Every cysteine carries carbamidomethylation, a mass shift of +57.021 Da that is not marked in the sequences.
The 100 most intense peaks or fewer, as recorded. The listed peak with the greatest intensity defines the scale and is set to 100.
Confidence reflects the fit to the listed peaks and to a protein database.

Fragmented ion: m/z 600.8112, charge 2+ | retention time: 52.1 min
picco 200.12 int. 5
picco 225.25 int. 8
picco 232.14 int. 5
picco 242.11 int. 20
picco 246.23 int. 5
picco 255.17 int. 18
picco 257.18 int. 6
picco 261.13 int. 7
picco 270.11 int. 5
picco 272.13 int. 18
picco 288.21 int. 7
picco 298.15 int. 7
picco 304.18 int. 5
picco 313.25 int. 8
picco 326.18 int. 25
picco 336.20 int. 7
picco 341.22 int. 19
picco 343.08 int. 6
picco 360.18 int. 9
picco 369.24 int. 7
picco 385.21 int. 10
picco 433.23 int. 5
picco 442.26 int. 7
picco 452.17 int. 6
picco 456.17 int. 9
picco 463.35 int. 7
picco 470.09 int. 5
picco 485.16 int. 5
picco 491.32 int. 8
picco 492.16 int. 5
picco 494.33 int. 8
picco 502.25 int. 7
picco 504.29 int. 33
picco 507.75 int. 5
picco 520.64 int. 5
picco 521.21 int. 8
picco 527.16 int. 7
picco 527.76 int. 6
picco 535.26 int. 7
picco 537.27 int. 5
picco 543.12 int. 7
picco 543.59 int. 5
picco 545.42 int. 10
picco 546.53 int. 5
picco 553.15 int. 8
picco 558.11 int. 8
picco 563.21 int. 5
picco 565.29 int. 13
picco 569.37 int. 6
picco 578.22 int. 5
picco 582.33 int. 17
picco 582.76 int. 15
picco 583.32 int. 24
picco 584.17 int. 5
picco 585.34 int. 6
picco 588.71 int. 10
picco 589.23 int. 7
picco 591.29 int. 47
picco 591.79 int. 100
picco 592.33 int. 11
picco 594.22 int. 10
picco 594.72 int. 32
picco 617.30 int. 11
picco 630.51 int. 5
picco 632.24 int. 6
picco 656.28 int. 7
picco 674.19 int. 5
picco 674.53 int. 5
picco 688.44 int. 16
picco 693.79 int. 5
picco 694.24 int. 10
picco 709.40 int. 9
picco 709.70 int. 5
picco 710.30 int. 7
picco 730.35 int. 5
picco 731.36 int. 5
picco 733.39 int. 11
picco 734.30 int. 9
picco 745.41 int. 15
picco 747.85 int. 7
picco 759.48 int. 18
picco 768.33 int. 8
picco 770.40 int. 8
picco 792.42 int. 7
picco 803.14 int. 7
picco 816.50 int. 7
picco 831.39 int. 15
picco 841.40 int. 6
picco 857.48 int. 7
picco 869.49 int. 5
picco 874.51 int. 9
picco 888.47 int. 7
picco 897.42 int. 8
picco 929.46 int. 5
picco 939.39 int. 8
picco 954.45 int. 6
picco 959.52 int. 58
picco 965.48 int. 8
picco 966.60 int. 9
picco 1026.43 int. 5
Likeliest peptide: LQAEAALAEER 99%
Molecular formula: C50H85N15O19
Calculated monoisotopic mass: 1199.6146 Da
Bond coverage: 8 of 10
Protein match: Centrosomal protein of 162 kDa (AB1Y20_022191, A0AB34JH83)
Taxon: Prymnesium parvum
Order not shown by the fragments: L1-Q2, E10-R11
Ion assignments:
b2-NH3 225.25
b2 242.11
y2 304.18
b3 313.25
y3 433.23
b4 442.26
y4 504.29
p-H2O^2 591.79
y5 617.30
y6 688.44
y7 759.48
b8 768.33
y8 888.47
b9 897.42
y9 959.52

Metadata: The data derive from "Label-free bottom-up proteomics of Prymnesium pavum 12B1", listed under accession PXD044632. organism=Prymnesium parvum. Sample conditions: strain: 12B1; material: lyophilized cell pellet; extract: tryptic peptides (urea/SDS lysate). The proteins were cleaved with trypsin. Instrument: Orbitrap Fusion (fragmentation by CID). Fragments were measured at unit resolution, so match them within 0.5 m/z.